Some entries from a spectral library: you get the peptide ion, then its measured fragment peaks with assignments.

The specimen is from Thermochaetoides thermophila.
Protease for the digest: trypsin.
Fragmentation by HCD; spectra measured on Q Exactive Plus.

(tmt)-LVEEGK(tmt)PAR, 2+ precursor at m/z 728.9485
m_z 110.071 | intensity 19
m_z 112.086 | intensity 23 | ion R-NH3 immonium
m_z 144.417 | intensity 18
m_z 144.529 | intensity 19
m_z 144.640 | intensity 18
m_z 144.752 | intensity 14
m_z 155.125 | intensity 22
m_z 156.123 | intensity 44
m_z 157.132 | intensity 27
m_z 158.129 | intensity 29
m_z 173.149 | intensity 40
m_z 173.466 | intensity 71
m_z 175.119 | intensity 142 | ion y1
m_z 175.156 | intensity 29
m_z 182.234 | intensity 29
m_z 182.244 | intensity 20
m_z 182.358 | intensity 18
m_z 182.369 | intensity 14
m_z 186.153 | intensity 16
m_z 188.159 | intensity 18
m_z 229.167 | intensity 19
m_z 230.170 | intensity 407 | ion whole tag
m_z 248.180 | intensity 26
m_z 315.258 | intensity 147 | ion a1
m_z 326.181 | intensity 15 | ion y3-NH3
m_z 342.251 | intensity 15
m_z 343.208 | intensity 107 | ion y3
m_z 343.253 | intensity 323 | ion b1
m_z 376.274 | intensity 15
m_z 379.246 | intensity 32 | ion y5++
m_z 414.327 | intensity 33 | ion a2
m_z 432.256 | intensity 27
m_z 442.321 | intensity 139 | ion b2
m_z 443.767 | intensity 33 | ion y6++
m_z 543.369 | intensity 15 | ion a3
m_z 557.849 | intensity 69 | ion b6++
m_z 571.364 | intensity 132 | ion b3
m_z 592.350 | intensity 15
m_z 614.364 | intensity 18
m_z 626.887 | intensity 14
m_z 627.893 | intensity 14
m_z 630.366 | intensity 20
m_z 641.886 | intensity 64 | ion b8++
m_z 642.874 | intensity 38
m_z 649.883 | intensity 26
m_z 650.392 | intensity 106
m_z 650.895 | intensity 333
m_z 651.886 | intensity 60
m_z 672.413 | intensity 26 | ion a4
m_z 674.352 | intensity 17
m_z 693.407 | intensity 18
m_z 696.363 | intensity 109
m_z 698.432 | intensity 21
m_z 698.931 | intensity 235
m_z 700.406 | intensity 202 | ion b4
m_z 700.467 | intensity 16 | ion y4
m_z 706.392 | intensity 33
m_z 707.936 | intensity 104
m_z 711.429 | intensity 17
m_z 711.926 | intensity 22
m_z 719.940 | intensity 193 | ion precursor-H2O++
m_z 720.435 | intensity 999 | ion precursor-NH3++
m_z 740.458 | intensity 27 | ion y5-NH3
m_z 757.487 | intensity 286 | ion y5
m_z 772.436 | intensity 15
m_z 774.454 | intensity 21
m_z 868.517 | intensity 14 | ion y6-H2O
m_z 869.504 | intensity 30 | ion y6-NH3
m_z 885.522 | intensity 16
m_z 886.531 | intensity 179 | ion y6
m_z 957.557 | intensity 31
m_z 958.559 | intensity 41
m_z 959.576 | intensity 27
m_z 960.564 | intensity 18
m_z 997.562 | intensity 16 | ion y7-H2O
m_z 998.552 | intensity 31 | ion y7-NH3
m_z 1015.571 | intensity 209 | ion y7
m_z 1072.615 | intensity 15
m_z 1086.690 | intensity 29
m_z 1097.618 | intensity 44 | ion y8-NH3
m_z 1098.608 | intensity 23
m_z 1113.647 | intensity 18
m_z 1114.641 | intensity 419 | ion y8
m_z 1125.634 | intensity 16
m_z 1143.663 | intensity 19
m_z 1145.666 | intensity 14
m_z 1146.664 | intensity 16
m_z 1210.694 | intensity 16
m_z 1227.723 | intensity 192
m_z 1239.724 | intensity 16
m_z 1240.725 | intensity 20
m_z 1242.729 | intensity 14
m_z 1254.775 | intensity 20
m_z 1281.732 | intensity 43
m_z 1282.751 | intensity 121
m_z 1284.747 | intensity 110
m_z 1298.760 | intensity 123
m_z 1299.762 | intensity 570
m_z 1300.764 | intensity 650
m_z 1329.753 | intensity 20
Estimated probability: 99%

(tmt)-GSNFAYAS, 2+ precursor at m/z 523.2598
m_z 106.050 | intensity 46 | ion y1
m_z 110.071 | intensity 27
m_z 120.080 | intensity 180 | ion F immonium
m_z 136.075 | intensity 595 | ion Y immonium
m_z 159.076 | intensity 63 | ion y2-H2O
m_z 175.119 | intensity 13
m_z 177.087 | intensity 95 | ion y2
m_z 207.112 | intensity 68 | ion internal-AY-CO
m_z 230.170 | intensity 57 | ion whole tag
m_z 235.107 | intensity 63 | ion internal-AY
m_z 248.180 | intensity 27
m_z 304.173 | intensity 11
m_z 318.170 | intensity 45
m_z 322.139 | intensity 27 | ion y3-H2O
m_z 353.688 | intensity 26
m_z 365.237 | intensity 11
m_z 374.222 | intensity 10 | ion b2
m_z 376.275 | intensity 72
m_z 460.271 | intensity 10 | ion a3
m_z 472.839 | intensity 15
m_z 473.332 | intensity 13
m_z 487.262 | intensity 19
m_z 488.265 | intensity 362 | ion b3
m_z 489.357 | intensity 19
m_z 493.811 | intensity 15
m_z 494.955 | intensity 17
m_z 496.800 | intensity 24
m_z 499.341 | intensity 11
m_z 544.365 | intensity 24
m_z 577.857 | intensity 11
m_z 607.339 | intensity 140 | ion a4
m_z 612.870 | intensity 10
m_z 634.333 | intensity 33
m_z 635.334 | intensity 680 | ion b4
m_z 642.379 | intensity 14
m_z 670.364 | intensity 23
m_z 678.376 | intensity 161 | ion a5
m_z 689.346 | intensity 15 | ion b5-NH3
m_z 705.368 | intensity 43
m_z 706.371 | intensity 999 | ion b5
m_z 720.926 | intensity 13
m_z 841.439 | intensity 87 | ion a6
m_z 869.434 | intensity 166 | ion b6
Estimated probability: 99%